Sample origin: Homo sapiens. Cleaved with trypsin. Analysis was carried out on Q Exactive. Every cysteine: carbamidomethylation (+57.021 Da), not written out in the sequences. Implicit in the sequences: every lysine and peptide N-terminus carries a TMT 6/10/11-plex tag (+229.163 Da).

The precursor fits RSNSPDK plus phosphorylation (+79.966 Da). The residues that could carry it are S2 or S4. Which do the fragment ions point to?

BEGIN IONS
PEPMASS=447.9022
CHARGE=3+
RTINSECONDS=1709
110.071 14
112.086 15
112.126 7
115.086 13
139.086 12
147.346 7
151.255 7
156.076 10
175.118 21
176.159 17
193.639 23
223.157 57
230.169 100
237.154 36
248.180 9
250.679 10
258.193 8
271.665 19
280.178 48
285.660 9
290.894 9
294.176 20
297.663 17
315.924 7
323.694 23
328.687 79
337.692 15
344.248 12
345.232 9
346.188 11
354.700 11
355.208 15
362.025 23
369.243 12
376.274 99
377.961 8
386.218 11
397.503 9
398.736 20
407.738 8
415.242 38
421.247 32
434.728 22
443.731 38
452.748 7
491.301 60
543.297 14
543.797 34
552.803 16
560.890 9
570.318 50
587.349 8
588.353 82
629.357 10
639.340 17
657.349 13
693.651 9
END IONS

The modification must be on S4, not on S2, to fit b3(2+) at 294.176 and b3 at 587.349. The peptide is RSNS[+79.9663]PDK, with the modification on S4.

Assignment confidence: 99%
Explained peaks:
m/z 376.27: y1
m/z 491.30: y2
m/z 588.35: y3
m/z 193.64: b1(2+)
m/z 237.15: b2(2+)
m/z 587.35: b3
m/z 294.18: b3(2+)
m/z 570.32: b3-NH3
m/z 285.66: b3-NH3(2+)
m/z 328.69: b4-H3PO4(2+)
m/z 434.73: b6-H3PO4(2+)
m/z 415.24: p-H3PO4(3+)
m/z 112.09: imm R-NH3
m/z 230.17: tag ion